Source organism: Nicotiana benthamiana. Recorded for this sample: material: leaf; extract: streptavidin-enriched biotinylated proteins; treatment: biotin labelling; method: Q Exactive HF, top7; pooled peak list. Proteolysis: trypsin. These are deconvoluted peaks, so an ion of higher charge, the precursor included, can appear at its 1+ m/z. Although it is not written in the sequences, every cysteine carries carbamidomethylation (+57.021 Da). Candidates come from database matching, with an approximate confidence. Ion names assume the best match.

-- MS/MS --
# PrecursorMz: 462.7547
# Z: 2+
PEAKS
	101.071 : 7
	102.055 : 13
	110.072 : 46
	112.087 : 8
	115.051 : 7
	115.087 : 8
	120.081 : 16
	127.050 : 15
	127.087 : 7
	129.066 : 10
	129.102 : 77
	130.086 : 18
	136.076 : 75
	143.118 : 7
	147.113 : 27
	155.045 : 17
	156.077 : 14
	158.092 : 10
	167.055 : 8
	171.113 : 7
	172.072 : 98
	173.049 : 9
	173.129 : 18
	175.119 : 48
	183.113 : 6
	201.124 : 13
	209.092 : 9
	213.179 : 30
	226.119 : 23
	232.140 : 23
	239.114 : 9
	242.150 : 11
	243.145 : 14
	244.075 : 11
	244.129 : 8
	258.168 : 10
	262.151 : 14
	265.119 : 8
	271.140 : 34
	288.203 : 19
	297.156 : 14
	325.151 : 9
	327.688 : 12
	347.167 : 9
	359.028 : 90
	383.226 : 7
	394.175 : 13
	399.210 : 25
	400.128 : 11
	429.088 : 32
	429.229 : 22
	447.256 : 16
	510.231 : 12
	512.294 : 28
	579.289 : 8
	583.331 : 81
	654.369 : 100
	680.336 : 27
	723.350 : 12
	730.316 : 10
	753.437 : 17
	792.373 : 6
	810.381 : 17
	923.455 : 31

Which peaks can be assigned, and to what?
175.119 → y(1) +R
262.151 → y(2) +S
399.210 → y(3) +H
512.294 → y(4) +L
583.331 → y(5) +A
654.369 → y(6) +A
327.688 → y(6)++
753.437 → y(7) +V
172.072 → b(2) +GN
271.140 → b(3) +V
158.092 → y(1)-NH3
155.045 → b(2)-NH3
325.151 → b(4)-NH3
243.145 → a(3)
242.150 → internal VAA
110.072 → Imm-H
112.087 → Imm-R-NH3

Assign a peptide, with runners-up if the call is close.
GNVAALHSR, 99%

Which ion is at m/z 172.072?
The ion observed at m/z 172.072 is b(2). It represents the first 2 residues (GN), charge 1+.

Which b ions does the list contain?
b2 and b3.

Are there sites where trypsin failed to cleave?
Missed sites: 0.

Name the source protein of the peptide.
Acetyl-CoA carboxylase 1-like isoform X1 (LOC104245666, A0A1U7Y923, Nicotiana sylvestris), residues 338 to 346; number of other genes with the same peptide: 6.